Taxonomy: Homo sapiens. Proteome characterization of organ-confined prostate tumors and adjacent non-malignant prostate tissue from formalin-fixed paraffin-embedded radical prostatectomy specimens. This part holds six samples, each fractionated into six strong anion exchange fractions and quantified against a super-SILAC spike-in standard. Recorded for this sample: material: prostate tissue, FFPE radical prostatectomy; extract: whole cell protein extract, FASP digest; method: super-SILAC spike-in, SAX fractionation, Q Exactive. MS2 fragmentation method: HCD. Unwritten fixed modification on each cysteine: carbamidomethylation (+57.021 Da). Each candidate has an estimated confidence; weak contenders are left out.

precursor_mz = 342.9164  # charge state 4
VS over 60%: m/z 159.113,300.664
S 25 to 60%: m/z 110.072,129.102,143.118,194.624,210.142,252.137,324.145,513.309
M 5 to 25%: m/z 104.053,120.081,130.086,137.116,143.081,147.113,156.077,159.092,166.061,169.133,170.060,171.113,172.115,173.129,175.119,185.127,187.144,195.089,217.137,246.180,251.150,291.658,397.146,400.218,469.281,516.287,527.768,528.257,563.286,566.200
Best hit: WGAQ[+0.9840]THSPDALGK - 40%
Fragment assignments: 110.072 (immonium H), 129.102 (y(1)-H2O), 130.086 (y(1)-NH3), 147.113 (y(1)), 159.092 (immonium W), 159.113 (y(3)++), 527.768 (y(10)++), 563.286 (y(11)++)